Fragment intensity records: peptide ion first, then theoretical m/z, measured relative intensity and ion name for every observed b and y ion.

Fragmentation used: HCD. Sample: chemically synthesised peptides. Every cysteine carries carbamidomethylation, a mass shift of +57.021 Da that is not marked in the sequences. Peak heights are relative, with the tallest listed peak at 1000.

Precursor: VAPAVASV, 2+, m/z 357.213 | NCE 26
543.314/215 [y(6)] 509.308/172 [b(6)] 438.271/318 [b(5)]
339.203/873 [b(4)] 268.166/949 [b(3)] 205.118/832 [y(2)]
171.113/490 [b(2)] 118.086/1000 [y(1)]

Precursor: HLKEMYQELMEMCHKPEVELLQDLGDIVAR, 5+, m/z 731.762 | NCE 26
1099.611/19 [y(10)] 986.527/135 [y(9)] 971.453/235 [b(23)+++]
933.111/18 [b(22)+++] 890.425/108 [b(21)+++] 858.468/307 [y(8)]
852.730/217 [b(20)+++] 828.408/18 [y(21)+++] 815.035/93 [b(19)+++]
785.428/16 [y(14)++] 743.441/170 [y(7)] 716.834/61 [b(11)++]
663.633/12 [b(15)+++] 652.312/29 [b(10)++] 630.357/1000 [y(6)]
586.792/59 [b(9)++] 573.336/183 [y(5)] 550.309/24 [y(10)++]
530.250/35 [b(8)++] 493.767/55 [y(9)++] 465.729/21 [b(7)++]
458.309/179 [y(4)] 401.699/14 [b(6)++] 372.224/24 [y(7)++]
345.224/209 [y(3)] 251.150/87 [b(2)] 246.156/68 [y(2)]
229.658/10 [y(4)++] 175.119/56 [y(1)]

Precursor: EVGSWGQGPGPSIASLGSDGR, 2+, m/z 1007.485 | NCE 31
1641.798/80 [y(17)] 1455.719/382 [y(16)] 1398.697/126 [y(15)]
1270.639/1000 [y(14)] 1213.617/779 [y(13)] 1116.564/119 [y(12)]
1059.543/290 [y(11)] 875.458/114 [y(9)] 821.403/127 [y(17)++]
762.374/484 [y(8)] 744.331/65 [b(7)] 691.337/400 [y(7)]
635.823/164 [y(14)++] 607.312/133 [y(13)++] 604.305/148 [y(6)]
491.221/357 [y(5)] 347.167/78 [y(3)] 232.140/311 [y(2)]
229.118/40 [b(2)] 175.119/58 [y(1)]

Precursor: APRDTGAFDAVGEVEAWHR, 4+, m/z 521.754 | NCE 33
1082.538/39 [y(9)] 1002.464/111 [b(10)] 983.469/465 [y(8)]
931.427/157 [b(9)] 926.448/82 [y(7)] 816.400/111 [b(8)]
797.405/303 [y(6)] 708.339/41 [y(12)++] 698.337/474 [y(5)]
669.331/1000 [b(7)] 634.805/243 [y(11)++] 598.294/469 [b(6)]
577.291/218 [y(10)++] 569.294/414 [y(4)] 541.773/334 [y(9)++]
541.273/31 [b(5)] 501.736/62 [b(10)++] 498.257/254 [y(3)]
492.238/681 [y(8)++] 466.217/274 [b(9)++] 463.728/62 [y(7)++]
440.225/34 [b(4)] 408.704/27 [b(8)++] 399.206/158 [y(6)++]
361.517/18 [y(9)+++] 349.672/39 [y(5)++] 335.169/51 [b(7)++]
325.198/20 [b(3)] 312.178/198 [y(2)] 299.651/86 [b(6)++]
285.151/17 [y(4)++] 175.119/226 [y(1)] 169.097/15 [b(2)]

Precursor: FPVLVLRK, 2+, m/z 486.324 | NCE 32
824.572/132 [y(7)] 727.519/492 [y(6)] 669.433/1 [b(6)]
628.450/691 [y(5)] 556.349/8 [b(5)] 515.366/272 [y(4)]
457.281/34 [b(4)] 416.298/114 [y(3)] 412.789/1000 [y(7)++]
364.263/57 [y(6)++] 344.197/88 [b(3)] 314.729/21 [y(5)++]
303.214/24 [y(2)] 258.187/3 [y(4)++] 245.128/247 [b(2)]
147.113/15 [y(1)]

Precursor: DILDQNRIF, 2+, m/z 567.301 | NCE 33
968.516/24 [b(8)] 905.484/536 [y(7)] 855.432/95 [b(7)]
792.400/611 [y(6)] 699.331/2 [b(6)] 677.373/343 [y(5)]
585.288/7 [b(5)] 549.314/169 [y(4)] 509.788/3 [y(8)++]
484.762/2 [b(8)++] 457.229/25 [b(4)] 453.246/57 [y(7)++]
435.271/66 [y(3)] 428.220/27 [b(7)++] 396.704/10 [y(6)++]
342.202/75 [b(3)] 339.190/29 [y(5)++] 279.170/53 [y(2)]
229.118/1000 [b(2)] 166.086/288 [y(1)]